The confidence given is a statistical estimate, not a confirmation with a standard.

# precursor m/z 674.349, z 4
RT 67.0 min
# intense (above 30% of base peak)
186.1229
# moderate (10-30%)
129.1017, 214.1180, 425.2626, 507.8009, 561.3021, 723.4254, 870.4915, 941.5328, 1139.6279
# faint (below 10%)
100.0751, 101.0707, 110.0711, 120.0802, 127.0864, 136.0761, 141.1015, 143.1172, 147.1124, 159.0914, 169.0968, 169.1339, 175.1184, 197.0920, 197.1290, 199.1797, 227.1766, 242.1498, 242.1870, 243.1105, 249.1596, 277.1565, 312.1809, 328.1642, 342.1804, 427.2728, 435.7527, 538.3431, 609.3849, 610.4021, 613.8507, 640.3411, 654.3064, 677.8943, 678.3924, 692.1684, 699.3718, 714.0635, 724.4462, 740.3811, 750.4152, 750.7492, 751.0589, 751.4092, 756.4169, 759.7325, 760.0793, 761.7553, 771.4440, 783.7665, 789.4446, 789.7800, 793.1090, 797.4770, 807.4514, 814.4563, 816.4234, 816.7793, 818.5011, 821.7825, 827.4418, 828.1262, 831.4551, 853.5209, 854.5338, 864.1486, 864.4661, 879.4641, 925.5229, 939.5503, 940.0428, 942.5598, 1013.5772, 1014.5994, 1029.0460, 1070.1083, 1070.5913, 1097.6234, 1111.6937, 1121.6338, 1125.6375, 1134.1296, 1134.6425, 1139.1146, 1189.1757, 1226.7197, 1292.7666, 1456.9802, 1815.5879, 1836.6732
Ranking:
1. NVNVQN(deam)FHISWKDGLAFNALIHR [50%]
2. NVNVQ(deam)NFHISWKDGLAFNALIHR [35%]
3. NVNVQNFHISWKDGLAFNALIHR isolated at M+1 [10%]
Precursor neutral mass: 2693.367 Da
Annotation for the first candidate: [(186.12, "a2"), (214.12, "b2"), (723.43, "y6"), (941.53, "y8"), (870.49, "y7"), (425.26, "y3"), (120.08, "imm(F)"), (538.34, "y4"), (609.38, "y5"), (175.12, "y1"), (328.16, "b3"), (312.18, "y2"), (110.07, "imm(H)"), (101.07, "imm(Q)"), (197.09, "b2-NH3"), (342.18, "int. NVQ"), (159.09, "imm(W)"), (678.39, "y12++ 13C"), (677.89, "y12++"), (435.75, "y7++"), (242.15, "int. GLA")]

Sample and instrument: Sample source (organism): Homo sapiens. Protein digestion was performed with trypsin. Fragmentation | HCD.